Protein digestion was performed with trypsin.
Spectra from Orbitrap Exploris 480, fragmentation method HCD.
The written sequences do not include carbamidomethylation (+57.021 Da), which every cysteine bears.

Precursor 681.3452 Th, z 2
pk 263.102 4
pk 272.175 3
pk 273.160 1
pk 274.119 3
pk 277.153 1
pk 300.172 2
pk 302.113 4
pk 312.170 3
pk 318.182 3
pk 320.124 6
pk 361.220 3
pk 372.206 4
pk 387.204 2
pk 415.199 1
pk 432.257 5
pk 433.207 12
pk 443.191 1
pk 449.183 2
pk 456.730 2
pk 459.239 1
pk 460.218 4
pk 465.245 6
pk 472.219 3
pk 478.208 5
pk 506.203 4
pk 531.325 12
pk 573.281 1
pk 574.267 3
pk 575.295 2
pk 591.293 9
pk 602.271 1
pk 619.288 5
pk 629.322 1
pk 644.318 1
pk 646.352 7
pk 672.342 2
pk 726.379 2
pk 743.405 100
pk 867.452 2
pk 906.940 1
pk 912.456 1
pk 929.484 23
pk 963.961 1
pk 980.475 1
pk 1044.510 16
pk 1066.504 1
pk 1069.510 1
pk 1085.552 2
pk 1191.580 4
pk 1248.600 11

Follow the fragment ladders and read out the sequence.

The precursor ion at m/z 681.3452 carries charge 2+, so its neutral mass is 1360.676 Da.

For the y series, read from the C-terminus and start from water plus a proton (19.018):
y(n) 361.220: +342.202 = an unresolved gap
y(n) 432.257: +71.037 = A
y(n) 531.325: +99.068 = V
y(n) 646.352: +115.027 = D
y(n) 743.405: +97.053 = P
y(n) 929.484: +186.079 = W
y(n) 1044.510: +115.026 = D
y(n) 1191.580: +147.070 = F
y(n) 1248.600: +57.020 = G
Last y ion to MH+: 113.08 = L/I

Take a proton (1.007) as the start and read the b series from the N-terminus:
b(n) 318.182: +317.175 = an unresolved gap
b(n) 433.207: +115.025 = D
b(n) 619.288: +186.081 = W

These steps get as far as LGFDWPDVA(342.202 Da), leaving the gaps open. Mass does not tell L from I, so L stands for either.

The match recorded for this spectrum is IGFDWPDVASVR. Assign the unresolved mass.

SVR accounts for the 342.202 gap (calc. 342.202).
Its calculated mass is 1360.678 Da, and the precursor gives 1360.676.

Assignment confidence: very high, 99%
Peak assignments: 263.102 internal FD, 274.119 internal DW-CO, 300.172 b3-H2O+, 302.113 internal DW, 318.182 b3+, 320.124 internal GFD, 361.220 y3+, 372.206 y7++, 415.199 b4-H2O+, 432.257 y4+, 433.207 b4+, 449.183 internal FDW, 456.730 y8-NH3++, 465.245 y8++, 506.203 internal GFDW, 531.325 y5+, 591.293 a5+, 619.288 b5+, 629.322 y6-NH3+, 646.352 y6+, 672.342 prec-H2O++, 726.379 y7-NH3+, 743.405 y7+, 912.456 y8-NH3+, 929.484 y8+, 1044.510 y9+, 1191.580 y10+, 1248.600 y11+